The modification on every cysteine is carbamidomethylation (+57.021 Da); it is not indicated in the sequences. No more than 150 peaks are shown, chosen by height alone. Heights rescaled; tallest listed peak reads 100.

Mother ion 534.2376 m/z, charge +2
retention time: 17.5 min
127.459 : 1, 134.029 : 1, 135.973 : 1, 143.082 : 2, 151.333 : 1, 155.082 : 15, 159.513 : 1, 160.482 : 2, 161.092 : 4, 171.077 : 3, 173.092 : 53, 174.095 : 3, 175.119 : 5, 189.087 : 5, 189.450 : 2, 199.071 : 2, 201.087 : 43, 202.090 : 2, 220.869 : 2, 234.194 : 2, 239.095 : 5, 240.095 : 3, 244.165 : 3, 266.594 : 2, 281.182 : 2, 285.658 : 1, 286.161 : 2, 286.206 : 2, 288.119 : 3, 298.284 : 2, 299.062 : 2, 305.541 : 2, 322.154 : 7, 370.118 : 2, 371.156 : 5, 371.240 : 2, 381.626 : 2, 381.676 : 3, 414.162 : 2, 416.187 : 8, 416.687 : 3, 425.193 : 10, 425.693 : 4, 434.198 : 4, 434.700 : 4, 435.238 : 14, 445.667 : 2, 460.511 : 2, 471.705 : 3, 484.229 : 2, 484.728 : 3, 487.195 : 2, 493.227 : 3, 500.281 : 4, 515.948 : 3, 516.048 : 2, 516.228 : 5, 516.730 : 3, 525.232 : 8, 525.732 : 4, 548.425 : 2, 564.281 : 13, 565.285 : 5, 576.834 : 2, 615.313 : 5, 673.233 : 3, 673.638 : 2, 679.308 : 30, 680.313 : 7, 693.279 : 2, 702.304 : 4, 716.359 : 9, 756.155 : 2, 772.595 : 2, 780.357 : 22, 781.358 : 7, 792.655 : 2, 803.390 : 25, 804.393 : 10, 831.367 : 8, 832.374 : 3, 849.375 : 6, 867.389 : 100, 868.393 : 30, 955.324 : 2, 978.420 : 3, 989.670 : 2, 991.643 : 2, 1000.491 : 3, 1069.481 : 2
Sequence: AESTDEIM[+15.9949]R
Certainty: near certain
Modifications: oxidation on M8
Bond coverage: 7 of 8
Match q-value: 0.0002
Identified fragments:
175.119	y1
322.154	y2
435.238	y3
564.281	y4
679.308	y5
780.357	y6
867.389	y7
434.198	y7++
201.087	b2
288.119	b3
371.240	y3-CH4SO
500.281	y4-CH4SO
615.313	y5-CH4SO
716.359	y6-CH4SO
381.676	y6-H2O++
803.390	y7-CH4SO
849.375	y7-H2O
425.193	y7-H2O++
978.420	y8-H2O
371.156	b4-H2O
173.092	a2
525.232	precursor-H2O++
161.092	int ST-CO
171.077	int ST-H2O
189.087	int ST
174.095	a2 iso1
202.090	b2 iso1
425.693	y7-H2O++ iso1
434.700	y7++ iso1
525.732	precursor-H2O++ iso1
565.285	y4 iso1
680.313	y5 iso1
781.358	y6 iso1
804.393	y7-CH4SO iso1
868.393	y7 iso1

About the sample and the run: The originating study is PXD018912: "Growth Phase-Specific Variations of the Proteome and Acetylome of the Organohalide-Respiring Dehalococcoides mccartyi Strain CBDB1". The sample was obtained from Dehalococcoides mccartyi CBDB1. Sample details: strain: CBDB1; material: cells; medium: carbonate-buffered synthetic medium with acetate, hydrogen and 1,2,3-trichlorobenzene. Proteolytic enzyme: trypsin.